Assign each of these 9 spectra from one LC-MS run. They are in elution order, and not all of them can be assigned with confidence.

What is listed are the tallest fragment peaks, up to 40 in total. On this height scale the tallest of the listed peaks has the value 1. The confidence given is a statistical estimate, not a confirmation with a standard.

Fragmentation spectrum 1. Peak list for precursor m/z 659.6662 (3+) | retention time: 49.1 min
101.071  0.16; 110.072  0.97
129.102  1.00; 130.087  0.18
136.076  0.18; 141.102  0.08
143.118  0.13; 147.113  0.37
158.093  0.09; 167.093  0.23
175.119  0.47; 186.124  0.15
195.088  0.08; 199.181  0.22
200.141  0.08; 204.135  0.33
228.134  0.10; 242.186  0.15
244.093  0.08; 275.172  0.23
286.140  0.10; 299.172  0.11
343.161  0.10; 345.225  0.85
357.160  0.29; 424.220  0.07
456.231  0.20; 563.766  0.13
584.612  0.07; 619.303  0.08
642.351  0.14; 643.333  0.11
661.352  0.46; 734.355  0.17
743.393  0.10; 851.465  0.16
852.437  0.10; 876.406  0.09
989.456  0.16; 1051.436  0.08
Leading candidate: [+57.0215]-LIHHGVHHGANQAGSEAGK (prob. 15%) / LIHHGVH[+57.0215]HGANQAGSEAGK (prob. 5%) / LIH[+57.0215]HGVHHGANQAGSEAGK (prob. 5%) / LIHH[+57.0215]GVHHGANQAGSEAGK (prob. 5%)
What each peak is, taking the likeliest candidate:
- imm. Q, 101.071
- imm. H, 110.072
- y(1)-H2O, 129.102
- y(1)-NH3, 130.087
- a(1), 143.118
- y(1), 147.113
- y(2)-H2O, 186.124
- y(2), 204.135
- y(3), 275.172
- y(12)^2, 563.766
- y(7), 619.303
- b(7), 851.465
- y(11), 989.456

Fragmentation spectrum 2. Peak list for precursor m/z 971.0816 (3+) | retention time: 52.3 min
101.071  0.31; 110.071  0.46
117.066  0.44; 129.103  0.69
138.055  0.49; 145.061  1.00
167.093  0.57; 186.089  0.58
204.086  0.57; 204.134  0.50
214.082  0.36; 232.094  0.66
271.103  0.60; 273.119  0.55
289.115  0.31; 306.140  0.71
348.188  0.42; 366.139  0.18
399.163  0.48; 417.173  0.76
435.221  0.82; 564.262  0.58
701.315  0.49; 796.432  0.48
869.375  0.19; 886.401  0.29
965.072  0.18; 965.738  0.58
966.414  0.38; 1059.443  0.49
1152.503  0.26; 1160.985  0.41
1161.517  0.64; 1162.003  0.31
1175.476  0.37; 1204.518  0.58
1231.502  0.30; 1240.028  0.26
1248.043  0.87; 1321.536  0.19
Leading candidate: SGSGQSSGFGQH[+57.0215]GSGSGQSSGFGQHESGSGK (prob. 70%)
What each peak is:
- imm. Q, 101.071
- imm. H, 110.071
- a(2), 117.066
- y(1)-H2O, 129.103
- b(2), 145.061
- internal GQ, 186.089
- y(2), 204.134
- b(3)-H2O, 214.082
- b(3), 232.094
- b(4)-H2O, 271.103
- internal SGQ, 273.119
- b(4), 289.115
- y(4), 348.188
- b(5)-H2O, 399.163
- b(5), 417.173
- y(5), 435.221
- y(6), 564.262
- y(7), 701.315
- y(19)^2, 869.375
- y(9), 886.401
- prec-H2O^3, 965.072
- y(20)^2, 966.414
- y(25)^2, 1204.518
- b(13), 1231.502
- y(26)^2, 1248.043

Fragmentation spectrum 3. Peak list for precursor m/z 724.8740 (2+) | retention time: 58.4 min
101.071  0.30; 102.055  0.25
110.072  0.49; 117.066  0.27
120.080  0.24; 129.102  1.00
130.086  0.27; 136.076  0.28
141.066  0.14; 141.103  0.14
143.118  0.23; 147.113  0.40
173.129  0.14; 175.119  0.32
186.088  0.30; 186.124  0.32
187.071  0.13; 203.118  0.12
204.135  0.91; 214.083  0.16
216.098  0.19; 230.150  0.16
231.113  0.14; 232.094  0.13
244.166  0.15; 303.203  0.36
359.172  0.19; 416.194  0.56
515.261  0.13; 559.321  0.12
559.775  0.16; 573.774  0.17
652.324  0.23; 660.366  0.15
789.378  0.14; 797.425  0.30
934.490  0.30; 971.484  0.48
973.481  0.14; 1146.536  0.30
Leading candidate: [+26.0157]-FGQGVHHTAGQVGK (prob. 90%)
What each peak is:
- imm. Q, 101.071
- imm. H, 110.072
- imm. F, 120.080
- y(1)-H2O, 129.102
- y(1)-NH3, 130.086
- y(1), 147.113
- internal GQ, 186.088
- y(2)-H2O, 186.124
- a(2), 203.118
- y(2), 204.135
- b(2), 231.113
- y(3), 303.203
- b(3), 359.172
- b(4), 416.194
- b(5), 515.261
- y(6), 559.321
- b(11)^2, 573.774
- b(6), 652.324
- y(7), 660.366
- b(7), 789.378
- y(8), 797.425
- y(9), 934.490
- b(11), 1146.536

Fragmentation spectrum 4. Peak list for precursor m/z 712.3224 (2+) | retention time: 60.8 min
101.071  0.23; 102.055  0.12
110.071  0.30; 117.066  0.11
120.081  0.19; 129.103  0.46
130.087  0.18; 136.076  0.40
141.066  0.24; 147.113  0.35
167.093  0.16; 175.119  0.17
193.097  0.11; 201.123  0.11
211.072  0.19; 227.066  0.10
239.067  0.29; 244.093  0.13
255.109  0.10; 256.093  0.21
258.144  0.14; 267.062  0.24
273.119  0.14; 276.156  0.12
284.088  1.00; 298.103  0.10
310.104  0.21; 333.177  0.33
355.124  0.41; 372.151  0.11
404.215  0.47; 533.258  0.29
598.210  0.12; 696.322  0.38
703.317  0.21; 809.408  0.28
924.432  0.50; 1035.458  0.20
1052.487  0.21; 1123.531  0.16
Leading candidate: QD[+57.0215]AQDLYEAGEK (prob. 25%) / [+57.0215]-QDAQDLYEAGEK (prob. 15%)
What each peak is, taking the likeliest candidate:
- a(1), 101.071
- imm. E, 102.055
- y(1)-H2O, 129.103
- y(1)-NH3, 130.087
- imm. Y, 136.076
- y(1), 147.113
- internal D[+57.0215]A, 244.093
- y(2)-H2O, 258.144
- a(2), 273.119
- y(2), 276.156
- b(2)-NH3, 284.088
- y(3), 333.177
- b(3)-NH3, 355.124
- b(3), 372.151
- y(4), 404.215
- y(5), 533.258
- b(5)-NH3, 598.210
- y(6), 696.322
- prec-H2O^2, 703.317
- y(7), 809.408
- y(8), 924.432
- y(9)-NH3, 1035.458
- y(9), 1052.487
- y(10), 1123.531

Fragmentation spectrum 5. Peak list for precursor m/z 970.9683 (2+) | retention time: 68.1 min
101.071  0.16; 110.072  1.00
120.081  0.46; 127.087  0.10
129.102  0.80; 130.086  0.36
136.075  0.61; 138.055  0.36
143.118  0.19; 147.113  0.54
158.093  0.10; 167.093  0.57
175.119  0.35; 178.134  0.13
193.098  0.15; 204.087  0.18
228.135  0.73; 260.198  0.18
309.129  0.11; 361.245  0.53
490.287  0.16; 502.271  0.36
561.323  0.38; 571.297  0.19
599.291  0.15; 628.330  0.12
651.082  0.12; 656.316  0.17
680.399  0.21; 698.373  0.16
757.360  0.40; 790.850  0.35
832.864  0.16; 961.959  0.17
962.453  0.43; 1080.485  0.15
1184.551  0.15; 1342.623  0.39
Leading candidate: LNFSHGTH[+57.0215]EYHAETIK (prob. 60%) / LNFSHGTHE[+57.0215]YHAETIK (prob. 10%)
What each peak is, taking the likeliest candidate:
- imm. H, 110.072
- imm. F, 120.081
- y(1)-H2O, 129.102
- y(1)-NH3, 130.086
- imm. Y, 136.075
- y(1), 147.113
- b(2), 228.135
- y(2), 260.198
- y(3), 361.245
- y(4), 490.287
- y(5), 561.323
- a(5), 571.297
- b(5), 599.291
- b(6), 656.316
- y(6), 698.373
- b(7), 757.360
- b(13)^2, 790.850
- b(14)-NH3^2, 832.864
- prec-H2O^2, 961.959
- prec-NH3^2, 962.453
- b(9), 1080.485
- y(9), 1184.551
- y(11), 1342.623

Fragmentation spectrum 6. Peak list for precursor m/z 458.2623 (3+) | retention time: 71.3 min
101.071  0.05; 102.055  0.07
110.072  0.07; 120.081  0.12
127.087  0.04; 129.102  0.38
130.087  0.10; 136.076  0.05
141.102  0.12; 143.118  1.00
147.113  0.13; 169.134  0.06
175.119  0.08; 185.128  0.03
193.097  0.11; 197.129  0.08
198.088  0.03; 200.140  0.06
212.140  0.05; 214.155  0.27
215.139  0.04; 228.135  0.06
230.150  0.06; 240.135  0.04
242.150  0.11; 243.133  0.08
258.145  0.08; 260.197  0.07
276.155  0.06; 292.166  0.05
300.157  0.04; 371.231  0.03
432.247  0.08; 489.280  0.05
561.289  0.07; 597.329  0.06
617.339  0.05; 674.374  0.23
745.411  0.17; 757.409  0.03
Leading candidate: VLDLELKGDIEK picked at isotope +1 (prob. 15%) / [+57.0215]-KKLEGELEELK (prob. 10%)
What each peak is, taking the likeliest candidate:
- imm. E, 102.055
- y(1)-H2O, 129.102
- y(1)-NH3, 130.087
- y(1), 147.113
- y(2)-H2O, 258.145
- y(2), 276.155
- y(3)-H2O, 371.231
- y(5), 561.289

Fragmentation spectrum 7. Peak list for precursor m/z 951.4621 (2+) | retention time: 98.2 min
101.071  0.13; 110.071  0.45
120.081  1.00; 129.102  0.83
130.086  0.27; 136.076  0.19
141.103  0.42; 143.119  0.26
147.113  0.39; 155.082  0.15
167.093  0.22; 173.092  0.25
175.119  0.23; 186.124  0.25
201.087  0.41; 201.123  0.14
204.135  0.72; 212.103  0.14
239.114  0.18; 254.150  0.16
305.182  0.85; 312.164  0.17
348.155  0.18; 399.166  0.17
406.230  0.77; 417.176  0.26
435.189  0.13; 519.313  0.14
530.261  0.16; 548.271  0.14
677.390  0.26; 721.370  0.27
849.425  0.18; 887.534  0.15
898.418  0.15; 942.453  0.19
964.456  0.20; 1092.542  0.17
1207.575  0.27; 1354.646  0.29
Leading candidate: no confident match

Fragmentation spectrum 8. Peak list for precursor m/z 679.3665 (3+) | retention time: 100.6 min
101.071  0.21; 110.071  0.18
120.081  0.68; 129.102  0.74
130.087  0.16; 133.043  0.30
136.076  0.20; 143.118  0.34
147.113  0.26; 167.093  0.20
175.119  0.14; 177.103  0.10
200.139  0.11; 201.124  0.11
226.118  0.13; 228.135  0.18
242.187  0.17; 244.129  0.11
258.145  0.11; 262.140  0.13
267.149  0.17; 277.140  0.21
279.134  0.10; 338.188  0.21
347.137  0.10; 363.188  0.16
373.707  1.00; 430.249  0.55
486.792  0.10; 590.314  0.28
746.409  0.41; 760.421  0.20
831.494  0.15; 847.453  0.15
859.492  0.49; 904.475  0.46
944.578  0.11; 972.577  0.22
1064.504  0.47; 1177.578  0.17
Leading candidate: H[+57.0215]RPQVAIIC[+57.0215]GSGLGGLTDK (prob. 40%) / [+57.0215]-HRPQVAIIC[+57.0215]GSGLGGLTDK (prob. 10%)
What each peak is, taking the likeliest candidate:
- imm. Q, 101.071
- imm. H, 110.071
- y(1)-H2O, 129.102
- y(1)-NH3, 130.087
- imm. C(cam), 133.043
- y(1), 147.113
- a(1), 167.093
- internal QV-CO, 200.139
- internal PQ, 226.118
- internal QV, 228.135
- y(2)-H2O, 244.129
- y(5)-H2O^2, 258.145
- y(2), 262.140
- y(5)^2, 267.149
- b(5)^2, 338.188
- y(3), 363.188
- b(6)^2, 373.707
- b(7)^2, 430.249
- b(8)^2, 486.792
- y(6), 590.314
- b(6), 746.409
- y(8), 760.421
- a(7), 831.494
- y(9), 847.453
- b(7), 859.492
- y(10), 904.475
- a(8), 944.578
- b(8), 972.577
- y(11), 1064.504

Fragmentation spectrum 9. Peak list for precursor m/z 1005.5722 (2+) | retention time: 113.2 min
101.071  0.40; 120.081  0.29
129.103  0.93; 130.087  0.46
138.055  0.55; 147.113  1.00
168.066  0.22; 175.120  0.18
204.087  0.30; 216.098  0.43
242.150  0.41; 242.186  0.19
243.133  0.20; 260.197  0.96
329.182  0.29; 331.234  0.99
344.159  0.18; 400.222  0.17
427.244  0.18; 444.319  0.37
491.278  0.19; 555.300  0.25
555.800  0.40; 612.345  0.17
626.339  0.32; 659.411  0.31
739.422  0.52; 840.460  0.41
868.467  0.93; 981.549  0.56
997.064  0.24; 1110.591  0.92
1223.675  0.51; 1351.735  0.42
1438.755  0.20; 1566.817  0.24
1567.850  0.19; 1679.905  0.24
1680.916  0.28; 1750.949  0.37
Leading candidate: [+57.0215]-RNVQALEIELQSQLALK (prob. 30%)
What each peak is:
- imm. Q, 101.071
- y(1)-H2O, 129.103
- y(1)-NH3, 130.087
- y(1), 147.113
- internal QS, 216.098
- internal LQ, 242.150
- y(2)-H2O, 242.186
- internal LE, 243.133
- y(2), 260.197
- internal LQS, 329.182
- y(3), 331.234
- internal QSQ, 344.159
- internal SQLA, 400.222
- b(3), 427.244
- y(4), 444.319
- b(8)^2, 491.278
- b(4), 555.300
- b(9)^2, 555.800
- b(10)^2, 612.345
- b(5), 626.339
- y(6), 659.411
- b(6), 739.422
- b(14)^2, 840.460
- b(7), 868.467
- b(8), 981.549
- prec-NH3^2, 997.064
- b(9), 1110.591
- b(10), 1223.675
- b(11), 1351.735
- b(12), 1438.755
- b(13), 1566.817
- b(14), 1679.905
- b(14) isotope, 1680.916
- b(15), 1750.949

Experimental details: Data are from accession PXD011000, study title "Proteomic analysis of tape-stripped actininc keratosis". The sample under study is from Homo sapiens. Tape-stripped stratum corneum; RapiGest extraction with sonication and heating, TCEP reduction, iodoacetamide alkylation, trypsin digestion, Oasis HLB desalting; label-free LC-MS/MS on Q Exactive. Enzymatic digestion was performed using trypsin. Spectra were acquired by HCD fragmentation; the instrument was Q Exactive.